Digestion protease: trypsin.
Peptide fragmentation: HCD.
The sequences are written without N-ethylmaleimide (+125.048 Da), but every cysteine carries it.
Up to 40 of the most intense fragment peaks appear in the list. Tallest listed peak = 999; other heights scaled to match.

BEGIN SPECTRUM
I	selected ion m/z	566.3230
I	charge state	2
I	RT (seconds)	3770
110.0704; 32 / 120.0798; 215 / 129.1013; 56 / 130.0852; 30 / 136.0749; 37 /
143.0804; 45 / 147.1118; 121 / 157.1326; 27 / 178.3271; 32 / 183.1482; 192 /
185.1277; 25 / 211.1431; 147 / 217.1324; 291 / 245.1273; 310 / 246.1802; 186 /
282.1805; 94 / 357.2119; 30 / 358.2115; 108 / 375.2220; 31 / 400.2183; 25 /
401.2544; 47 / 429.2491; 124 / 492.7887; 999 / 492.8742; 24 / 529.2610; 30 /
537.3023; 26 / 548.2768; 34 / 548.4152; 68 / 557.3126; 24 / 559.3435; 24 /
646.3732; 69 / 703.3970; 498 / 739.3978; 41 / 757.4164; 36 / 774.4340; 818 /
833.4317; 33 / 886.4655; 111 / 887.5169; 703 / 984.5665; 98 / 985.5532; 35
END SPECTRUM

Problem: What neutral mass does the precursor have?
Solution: 1130.631 Da; that is (m/z − 1.00728) times 2.

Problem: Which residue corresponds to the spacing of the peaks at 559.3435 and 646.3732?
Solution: The distance between the peaks is 87.0297, which fits the residue mass of serine (S), 87.0320.

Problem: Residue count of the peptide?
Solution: Its length is 11 residues.

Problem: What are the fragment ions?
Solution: y1 (147.1118), y2 (246.1802), y3 (375.2220), y5 (559.3435), y6 (646.3732), y7 (703.3970), y8 (774.4340), y9 (887.5169), y10 (984.5665), y10 2+ (492.7887), b2 (245.1273), b3 (358.2115), b4 (429.2491), b8 (757.4164), b9 (886.4655), y1-H2O (129.1013), y1-NH3 (130.0852), y3-H2O (357.2119), a2 (217.1324), a4 (401.2544), precursor-H2O 2+ (557.3126), internal LA-CO (157.1326), internal PL-CO (183.1482), internal LA (185.1277), internal PL (211.1431), internal PLA (282.1805), immonium F (120.0798)

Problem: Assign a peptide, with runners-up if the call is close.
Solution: FPLAGSALEVK - secure

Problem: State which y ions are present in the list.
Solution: y1, y2, y3, y5, y6, y7, y8, y9 and y10.

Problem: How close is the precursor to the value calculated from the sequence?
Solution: The error is -1.9 ppm relative to the theoretical m/z of 566.3241.